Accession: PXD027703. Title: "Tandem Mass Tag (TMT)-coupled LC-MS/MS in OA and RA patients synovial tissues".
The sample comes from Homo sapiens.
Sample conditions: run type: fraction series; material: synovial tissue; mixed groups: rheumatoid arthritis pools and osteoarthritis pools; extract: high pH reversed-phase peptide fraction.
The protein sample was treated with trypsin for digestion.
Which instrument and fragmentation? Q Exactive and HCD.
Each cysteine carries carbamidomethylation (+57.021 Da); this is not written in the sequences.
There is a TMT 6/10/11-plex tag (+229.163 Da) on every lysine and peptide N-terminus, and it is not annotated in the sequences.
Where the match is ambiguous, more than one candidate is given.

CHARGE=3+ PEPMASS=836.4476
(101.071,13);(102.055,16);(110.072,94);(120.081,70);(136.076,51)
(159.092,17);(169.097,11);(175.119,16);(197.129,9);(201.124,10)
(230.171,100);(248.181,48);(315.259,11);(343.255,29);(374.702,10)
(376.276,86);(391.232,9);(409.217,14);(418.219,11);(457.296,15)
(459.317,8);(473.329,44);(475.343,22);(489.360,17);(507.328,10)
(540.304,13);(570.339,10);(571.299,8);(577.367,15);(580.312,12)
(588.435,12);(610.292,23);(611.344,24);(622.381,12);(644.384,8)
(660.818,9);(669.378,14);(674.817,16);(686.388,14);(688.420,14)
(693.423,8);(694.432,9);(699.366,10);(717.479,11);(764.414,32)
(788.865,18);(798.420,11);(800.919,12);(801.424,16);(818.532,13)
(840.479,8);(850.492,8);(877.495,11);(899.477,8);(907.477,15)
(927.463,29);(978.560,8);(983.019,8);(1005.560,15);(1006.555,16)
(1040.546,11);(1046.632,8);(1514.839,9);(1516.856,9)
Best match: IPHFGYCDEIDLTELVK (confidence 99%)
PTMs: only the fixed ones; Formula: C109[13C]8H181N23[15N]2O33S; Theoretical neutral mass: 2506.3183 Da; Mass error: +1.0 ppm; Bonds covered: 12 of 16; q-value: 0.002; Source protein: Lipoamide acyltransferase component of branched-chain alpha-keto acid dehydrogenase complex, mitochondrial (DBT, P11182); Location: 273-289; Precursor neutral mass: 2506.321 Da
Annotation:
102.055  imm(E)
110.072  imm(H)
120.081  imm(F)
136.076  imm(Y)
230.171  intact tag
315.259  a1
343.255  b1
376.276  y1
391.232  b5^2
457.296  y6-H2O^2
475.343  y2
577.367  b3
588.435  y3
610.292  b8^2
674.817  b9^2
717.479  y4
788.865  b11^2
818.532  y5
1046.632  y7